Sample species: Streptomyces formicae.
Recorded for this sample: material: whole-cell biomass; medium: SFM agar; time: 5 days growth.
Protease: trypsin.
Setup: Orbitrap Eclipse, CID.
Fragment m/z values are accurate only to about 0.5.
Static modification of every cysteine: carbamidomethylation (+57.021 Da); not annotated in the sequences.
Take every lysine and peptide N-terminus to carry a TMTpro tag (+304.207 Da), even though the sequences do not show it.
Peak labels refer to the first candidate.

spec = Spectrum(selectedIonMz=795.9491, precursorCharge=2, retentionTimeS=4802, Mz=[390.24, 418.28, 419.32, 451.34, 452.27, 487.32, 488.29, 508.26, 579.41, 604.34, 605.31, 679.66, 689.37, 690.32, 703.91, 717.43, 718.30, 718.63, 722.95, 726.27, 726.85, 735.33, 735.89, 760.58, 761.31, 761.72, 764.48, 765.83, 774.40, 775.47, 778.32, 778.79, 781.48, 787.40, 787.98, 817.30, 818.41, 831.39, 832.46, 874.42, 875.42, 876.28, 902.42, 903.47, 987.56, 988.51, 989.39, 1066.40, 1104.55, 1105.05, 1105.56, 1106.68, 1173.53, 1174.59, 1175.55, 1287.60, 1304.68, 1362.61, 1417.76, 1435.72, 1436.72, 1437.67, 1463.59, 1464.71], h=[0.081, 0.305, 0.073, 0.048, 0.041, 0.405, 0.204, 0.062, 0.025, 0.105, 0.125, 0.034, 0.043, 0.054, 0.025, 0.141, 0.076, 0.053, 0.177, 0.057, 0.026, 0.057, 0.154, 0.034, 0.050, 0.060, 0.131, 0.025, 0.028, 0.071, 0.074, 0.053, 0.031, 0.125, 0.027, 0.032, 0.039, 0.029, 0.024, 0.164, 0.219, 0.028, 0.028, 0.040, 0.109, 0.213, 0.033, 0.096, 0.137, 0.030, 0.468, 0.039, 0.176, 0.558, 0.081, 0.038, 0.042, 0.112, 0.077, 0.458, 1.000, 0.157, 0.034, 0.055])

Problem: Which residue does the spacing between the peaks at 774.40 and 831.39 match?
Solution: Peak-to-peak difference 56.99; matches glycine (G), residue mass 57.02.

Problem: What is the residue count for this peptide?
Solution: Residue count: 12.

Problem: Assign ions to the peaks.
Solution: [(487.32, "y4"), (817.30, "y8"), (874.42, "y9"), (987.56, "y10"), (1173.53, "y11"), (418.28, "b1"), (604.34, "b2"), (717.43, "b3"), (774.40, "b4"), (831.39, "b5"), (902.42, "b6"), (1104.55, "b8"), (390.24, "a1"), (419.32, "b1 isotope"), (718.30, "b3 isotope")]

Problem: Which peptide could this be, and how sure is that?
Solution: LWLGGASDAQLR
Probability: 99%

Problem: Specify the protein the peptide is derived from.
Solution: Oxidoreductase (KY5_6677, A0A291QJS7), residues 167 to 178.